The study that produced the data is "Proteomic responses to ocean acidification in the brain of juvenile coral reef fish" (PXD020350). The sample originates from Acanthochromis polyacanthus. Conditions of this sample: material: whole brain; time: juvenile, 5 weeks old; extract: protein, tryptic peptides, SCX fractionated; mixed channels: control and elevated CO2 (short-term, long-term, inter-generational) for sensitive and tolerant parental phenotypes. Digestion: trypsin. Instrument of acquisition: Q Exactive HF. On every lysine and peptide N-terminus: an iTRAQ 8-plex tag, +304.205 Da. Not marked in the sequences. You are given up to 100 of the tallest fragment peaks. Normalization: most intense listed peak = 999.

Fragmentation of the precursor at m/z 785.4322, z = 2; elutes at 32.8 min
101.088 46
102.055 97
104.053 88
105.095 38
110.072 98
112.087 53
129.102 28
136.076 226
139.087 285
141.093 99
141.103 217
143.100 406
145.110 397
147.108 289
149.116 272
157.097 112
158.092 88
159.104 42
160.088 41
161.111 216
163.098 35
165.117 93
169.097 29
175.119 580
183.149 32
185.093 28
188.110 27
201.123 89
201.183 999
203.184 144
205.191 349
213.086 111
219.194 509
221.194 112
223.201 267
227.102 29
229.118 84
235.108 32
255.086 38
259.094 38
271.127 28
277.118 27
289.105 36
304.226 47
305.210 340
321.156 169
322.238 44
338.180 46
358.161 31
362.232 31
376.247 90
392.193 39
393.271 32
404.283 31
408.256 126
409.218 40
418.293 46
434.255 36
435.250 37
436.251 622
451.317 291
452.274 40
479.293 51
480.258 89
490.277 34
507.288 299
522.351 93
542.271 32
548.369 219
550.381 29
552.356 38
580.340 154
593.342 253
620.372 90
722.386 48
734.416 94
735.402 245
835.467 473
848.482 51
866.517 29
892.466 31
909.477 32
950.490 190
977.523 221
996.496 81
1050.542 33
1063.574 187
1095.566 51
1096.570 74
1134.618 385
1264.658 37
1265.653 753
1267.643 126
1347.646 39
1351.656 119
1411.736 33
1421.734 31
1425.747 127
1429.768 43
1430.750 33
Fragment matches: {"b1": 436.251, "y1": 175.119, "y7": 835.467, "y10": 1134.618, "tag ion": 305.210, "b2": 507.288, "y5": 593.342, "b4": 735.402, "immonium Y": 136.076, "b6": 977.523, "y8": 950.490, "y9": 1063.574, "y2-NH3": 321.156, "a1": 408.256, "immonium E": 102.055, "b3": 620.372, "y4": 480.258, "y1-NH3": 158.092, "immonium M": 104.053, "immonium R-NH3": 112.087, "b5": 848.482, "a2": 479.293, "y6": 722.386, "y2": 338.180, "y3": 409.218, "y3-NH3": 392.193, "int. DIE": 358.161}
Proposed sequence: MALDIEIAAYR
Confidence: 99%
Theoretical neutral mass: 1568.8539 Da
Matched intensity: 37%
Cleavages seen: 10 of 10
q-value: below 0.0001
Measured neutral mass: 1568.850 Da
Order not shown by the fragments: none